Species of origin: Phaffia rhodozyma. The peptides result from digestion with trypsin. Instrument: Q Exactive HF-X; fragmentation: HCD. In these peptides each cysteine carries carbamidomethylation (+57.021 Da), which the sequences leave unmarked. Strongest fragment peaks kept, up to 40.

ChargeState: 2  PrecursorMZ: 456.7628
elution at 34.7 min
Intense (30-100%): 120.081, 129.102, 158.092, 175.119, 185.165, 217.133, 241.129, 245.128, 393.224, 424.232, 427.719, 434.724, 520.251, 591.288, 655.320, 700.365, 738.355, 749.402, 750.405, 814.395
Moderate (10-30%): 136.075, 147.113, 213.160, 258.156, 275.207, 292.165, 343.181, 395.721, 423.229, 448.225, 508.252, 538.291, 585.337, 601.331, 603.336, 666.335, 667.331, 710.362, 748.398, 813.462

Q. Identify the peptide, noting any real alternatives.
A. VIDFYKK
Assignment confidence: 99%

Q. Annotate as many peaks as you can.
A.
immonium F 120.08
y1-H2O 129.10
immonium Y 136.08
y1 147.11
a2 185.17
b2 213.16
y2 275.21
y4 585.34
y5 700.37
b6-H2O 748.40
y6 813.46
Likely co-fragmented peptide: TRFDAFR/2 at m/z 456.74, with y1 175.12, b2 258.16, y3 393.22, y4 508.25, b4 520.25, b5 591.29, y5 655.32, b6 738.36